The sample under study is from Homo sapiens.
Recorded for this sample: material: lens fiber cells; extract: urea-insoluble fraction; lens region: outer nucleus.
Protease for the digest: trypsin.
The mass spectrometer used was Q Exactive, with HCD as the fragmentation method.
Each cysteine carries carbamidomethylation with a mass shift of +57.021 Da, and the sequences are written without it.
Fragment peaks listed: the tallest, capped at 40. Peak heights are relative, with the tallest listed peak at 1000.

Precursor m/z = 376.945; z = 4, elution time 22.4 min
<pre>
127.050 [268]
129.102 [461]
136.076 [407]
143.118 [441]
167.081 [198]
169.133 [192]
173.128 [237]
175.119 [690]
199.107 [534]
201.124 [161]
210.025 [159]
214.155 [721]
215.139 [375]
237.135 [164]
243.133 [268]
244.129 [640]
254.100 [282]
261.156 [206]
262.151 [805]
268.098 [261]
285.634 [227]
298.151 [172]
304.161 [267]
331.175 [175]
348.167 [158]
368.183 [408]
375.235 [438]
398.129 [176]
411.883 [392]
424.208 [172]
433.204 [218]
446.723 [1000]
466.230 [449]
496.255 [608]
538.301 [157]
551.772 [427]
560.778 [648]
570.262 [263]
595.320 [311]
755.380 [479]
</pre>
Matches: {"GDVIEVHGKHEER": "confident, 99%"}
Modifications: none; Molecular formula: C63H101N21O22; Share of listed intensity explained: 48%; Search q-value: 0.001; Protein: Alpha-crystallin B chain (CRYAB, P02511); Location: 95-107; Observed mass: 1503.751 Da; Cleavage: one end was not made by the enzyme; Stretches of unproven order: G1-V3, G8-K9
Peaks accounted for:
y1	175.119
int(IE-CO)	215.139
int(VH)	237.135
int(IE)	243.133
a3	244.129
y4^2	285.634
y7^3	298.151
y2	304.161
y8^3	331.175
y10^3	411.883
y3	433.204
y7^2	446.723
y8^2	496.255
y9-H2O^2	551.772
y9^2	560.778
y4	570.262
y6	755.380